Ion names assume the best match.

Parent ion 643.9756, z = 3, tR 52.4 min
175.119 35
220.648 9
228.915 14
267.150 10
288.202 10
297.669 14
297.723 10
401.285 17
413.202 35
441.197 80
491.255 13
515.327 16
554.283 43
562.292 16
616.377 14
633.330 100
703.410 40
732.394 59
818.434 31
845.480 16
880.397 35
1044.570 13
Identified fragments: 175.119 is y1; 288.202 is y2; 401.285 is y3; 515.327 is y4; 616.377 is y5; 703.410 is y6; 818.434 is y7; 880.397 is b7; 267.150 is a2
Top hit: FFLHYGDMTDSTNLIR
Assignment confidence: 99%
Mods: none
Theoretical neutral mass: 1928.9091 Da
Share of listed intensity explained: 33%
Backbone bonds with an ion: 8 of 15
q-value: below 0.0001
Source protein: GDP-mannose 4,6-dehydratase (gmd, A0A0H3C5Y5)
Position in protein: 63-78
Taxon: Caulobacter vibrioides
Observed mass: 1928.905 Da
Order not fixed by the main ion series: F1-D7, M8-T9

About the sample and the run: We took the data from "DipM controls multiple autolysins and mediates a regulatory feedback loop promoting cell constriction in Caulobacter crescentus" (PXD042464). The sample under study is from Caulobacter vibrioides. Formaldehyde-crosslinked cells grown in M2G with xylose were lysed (French press, Triton X-100), anti-FLAG magnetic bead pull-down, on-bead trypsin digestion, C18 cleanup, LC-MS/MS on Q Exactive Plus. Sample details: strain: NA1000 derivative; material: cells; extract: anti-FLAG co-immunoprecipitation after formaldehyde crosslinking. The enzyme used for digestion was trypsin. Instrument: Q Exactive Plus, HCD.